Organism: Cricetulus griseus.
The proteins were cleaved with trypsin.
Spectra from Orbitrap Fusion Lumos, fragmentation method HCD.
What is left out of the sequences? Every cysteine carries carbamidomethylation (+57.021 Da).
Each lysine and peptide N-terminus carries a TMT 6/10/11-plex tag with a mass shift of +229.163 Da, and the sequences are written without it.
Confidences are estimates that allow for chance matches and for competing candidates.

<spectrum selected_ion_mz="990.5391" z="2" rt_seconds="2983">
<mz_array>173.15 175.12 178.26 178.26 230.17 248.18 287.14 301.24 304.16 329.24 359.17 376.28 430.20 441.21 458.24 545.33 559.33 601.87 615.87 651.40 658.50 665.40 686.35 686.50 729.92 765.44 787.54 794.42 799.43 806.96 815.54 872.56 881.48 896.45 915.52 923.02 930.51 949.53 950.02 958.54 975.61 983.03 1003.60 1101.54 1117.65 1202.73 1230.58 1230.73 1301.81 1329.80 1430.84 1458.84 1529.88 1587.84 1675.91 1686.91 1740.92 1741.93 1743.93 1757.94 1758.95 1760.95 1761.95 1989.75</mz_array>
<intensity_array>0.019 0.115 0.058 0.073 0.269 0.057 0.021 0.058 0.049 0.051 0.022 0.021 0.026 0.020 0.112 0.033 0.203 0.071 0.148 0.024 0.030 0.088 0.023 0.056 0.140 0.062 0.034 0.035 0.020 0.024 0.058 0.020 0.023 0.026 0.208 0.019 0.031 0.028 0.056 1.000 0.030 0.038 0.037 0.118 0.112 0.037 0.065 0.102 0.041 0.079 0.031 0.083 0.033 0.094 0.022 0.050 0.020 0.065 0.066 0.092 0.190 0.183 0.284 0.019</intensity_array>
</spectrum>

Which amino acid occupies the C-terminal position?
That is arginine (R).

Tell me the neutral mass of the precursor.
Computed: 1979.064 Da. Method: (m/z − 1.00728) × 2.

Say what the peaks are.
- precursor-CH4SO++, 958.54
- tag ion, 230.17
- b6++, 559.33
- b7++, 615.87
- b9++, 729.92
- y10-CH4SO, 1101.54
- y1, 175.12
- b6, 1117.65
- y4-CH4SO, 458.24
- b7, 1230.73
- y12-CH4SO, 1587.84
- b8++, 665.40
- b9, 1458.84
- b8, 1329.80
- y11-CH4SO, 1230.58
- b10++, 765.44
- a1, 301.24
- b3, 815.54
- b2, 686.50
- b1, 329.24
- y2, 304.16
- a8, 1301.81
- b5, 1003.60
- a7, 1202.73
- a3, 787.54
- b10, 1529.88
- a9, 1430.84
- a5, 975.61
- a2, 658.50
- y6-CH4SO, 686.35
- y2-NH3, 287.14
- y7-CH4SO, 799.43
- b4, 872.56

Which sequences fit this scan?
{"VKEGMNIVEAM[Oxidation]ER": "99%"}

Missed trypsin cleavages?
1 in total, after K2.

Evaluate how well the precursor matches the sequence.
The m/z should be 990.5366 in theory, so the error is +2.6 ppm.

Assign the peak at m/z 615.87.
It is b7++ at m/z 615.87: the first 7 residues (VKEGMNI), charge 2+.

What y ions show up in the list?
y1 and y2.